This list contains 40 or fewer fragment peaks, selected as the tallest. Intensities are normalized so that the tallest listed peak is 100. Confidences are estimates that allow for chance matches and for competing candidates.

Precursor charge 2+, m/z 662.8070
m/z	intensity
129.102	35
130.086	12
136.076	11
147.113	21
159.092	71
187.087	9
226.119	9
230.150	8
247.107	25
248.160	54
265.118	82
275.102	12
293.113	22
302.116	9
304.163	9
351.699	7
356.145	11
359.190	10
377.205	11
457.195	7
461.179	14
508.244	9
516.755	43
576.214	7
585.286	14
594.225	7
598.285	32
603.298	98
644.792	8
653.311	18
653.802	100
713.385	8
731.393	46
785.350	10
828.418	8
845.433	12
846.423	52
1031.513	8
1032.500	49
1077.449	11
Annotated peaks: y1-H2O (129.102) | y1-NH3 (130.086) | immonium Y (136.076) | y1 (147.113) | immonium W (159.092) | y2-H2O (230.150) | y2 (248.160) | a2 (265.118) | b2-H2O (275.102) | b2 (293.113) | WN[+0.9840] internal (302.116) | PEE internal (356.145) | y3-H2O (359.190) | y3 (377.205) | PEET internal (457.195) | b3-H2O (461.179) | y8-NH3²⁺ (508.244) | y8²⁺ (516.755) | b4-H2O (576.214) | y5-H2O (585.286) | b4 (594.225) | y9²⁺ (598.285) | y5 (603.298) | precursor-H2O²⁺ (653.802) | y6-H2O (713.385) | y6 (731.393) | y7-H2O (828.418) | y7 (846.423) | y8 (1032.500) | b8 (1077.449)
Best match: EYWN[+0.9840]KPEETK, probability 0.99
Chemical formula: C60H85N13O21 | Calculated mass: 1323.5983 Da | Precursor error: +0.9 ppm | Explained intensity: 88% | From protein: Malonate--CoA ligase ACSF3, mitochondrial (ACSF3, Q4G176) | Residues whose order the peaks leave open: P6-E7

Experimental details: The sample was prepared from Homo sapiens. The digest was prepared with trypsin. Ions fragmented via HCD.